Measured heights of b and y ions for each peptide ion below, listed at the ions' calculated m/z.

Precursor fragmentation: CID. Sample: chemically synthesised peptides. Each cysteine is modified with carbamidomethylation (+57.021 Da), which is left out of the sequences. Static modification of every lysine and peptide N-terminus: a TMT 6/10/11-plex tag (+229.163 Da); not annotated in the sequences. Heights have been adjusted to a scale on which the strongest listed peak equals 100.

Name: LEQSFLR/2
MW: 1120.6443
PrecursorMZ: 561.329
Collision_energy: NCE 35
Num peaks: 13
175.119 39 y_1
288.203 7 y_2
343.254 34 b_1
390.206 1 y_6++
435.271 21 y_3
472.297 69 b_2
522.303 14 y_4
600.355 22 b_3
650.362 59 y_5
687.387 50 b_4
779.405 45 y_6
834.456 100 b_5
947.540 93 b_6

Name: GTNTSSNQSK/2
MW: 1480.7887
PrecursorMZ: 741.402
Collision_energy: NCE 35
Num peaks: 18
376.276 25 y_1
440.240 33 y_6++
463.308 25 y_2
490.764 8 y_7++
502.282 25 b_3
591.366 25 y_3
603.330 33 b_4
690.362 17 b_5
705.409 100 y_4
777.394 8 b_6
792.441 42 y_5
879.473 50 y_6
891.437 17 b_7
980.521 25 y_7
1019.496 33 b_8
1094.564 17 y_8
1106.528 17 b_9
1195.612 8 y_9

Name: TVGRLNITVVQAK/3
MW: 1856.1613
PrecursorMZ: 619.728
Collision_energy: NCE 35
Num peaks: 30
322.208 7 b_4++
331.218 10 b_1
376.276 83 y_1
378.750 3 b_5++
387.258 7 y_5++
430.286 14 b_2
435.772 17 b_6++
447.313 72 y_2
487.308 3 b_3
492.314 17 b_7++
542.837 41 b_8++
551.345 7 y_8++
575.371 100 y_3
592.372 83 b_9++
607.887 31 y_9++
641.906 52 b_10++
643.409 7 b_4
674.440 72 y_4
705.935 83 b_11++
714.448 14 y_11++
741.454 48 b_12++
756.493 7 b_5
763.983 34 y_12++
773.508 34 y_5
874.556 17 y_6
983.620 3 b_7
987.640 3 y_7
1084.668 7 b_8
1183.736 10 b_9
1282.804 7 b_10

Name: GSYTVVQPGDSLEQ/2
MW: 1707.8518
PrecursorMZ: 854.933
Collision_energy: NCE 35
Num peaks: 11
276.119 2 y_2
389.203 3 y_3
476.235 20 y_4
745.336 100 y_7
836.472 58 b_6
873.395 8 y_8
964.530 62 b_7
972.463 2 y_9
1233.631 45 b_10
1320.663 13 b_11
1433.747 7 b_12

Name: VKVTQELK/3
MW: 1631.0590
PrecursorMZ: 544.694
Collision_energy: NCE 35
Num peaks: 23
329.239 24 b_1
343.752 49 b_2++
376.276 58 y_1
393.286 54 b_3++
424.258 1 y_5++
443.810 69 b_4++
473.792 2 y_6++
489.360 53 y_2
507.839 55 b_5++
572.361 100 b_6++
618.402 35 y_3
628.903 30 b_7++
652.421 69 y_7++
686.497 6 b_2
746.461 32 y_4
785.565 5 b_3
847.509 38 y_5
886.613 4 b_4
946.577 11 y_6
1014.671 2 b_5
1143.714 3 b_6
1256.798 2 b_7
1303.835 1 y_7